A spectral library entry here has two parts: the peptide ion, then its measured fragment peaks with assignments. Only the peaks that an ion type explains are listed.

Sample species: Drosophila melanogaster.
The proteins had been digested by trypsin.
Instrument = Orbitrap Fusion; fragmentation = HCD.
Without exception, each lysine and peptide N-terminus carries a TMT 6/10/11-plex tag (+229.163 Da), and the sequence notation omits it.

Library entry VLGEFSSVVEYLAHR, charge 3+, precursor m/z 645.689
(120.081, 58) imm F
(136.076, 8) imm Y
(175.119, 22) y1
(229.118, 7) internal-VE
(230.170, 10) cleaved tag
(295.151, 10) y2-NH3
(301.243, 6) a1
(312.177, 9) y2
(329.238, 15) b1
(366.188, 6) y3-NH3
(383.214, 20) y3
(442.322, 16) b2
(496.298, 18) y4
(499.343, 17) b3
(600.391, 12) a4
(628.386, 100) b4
(659.362, 39) y5
(747.460, 6) a5
(770.394, 6) y6-H2O
(775.454, 25) b5
(788.404, 48) y6
(844.476, 15) b6-H2O
(862.486, 17) b6
(887.472, 46) y7
(921.523, 6) a7
(931.508, 37) b7-H2O
(949.518, 26) b7
(986.541, 8) y8
(987.544, 8) y8 iso1
(1030.576, 6) b8-H2O
(1048.587, 8) b8
(1049.590, 8) b8 iso1
(1073.573, 7) y9
Est. probability: 99%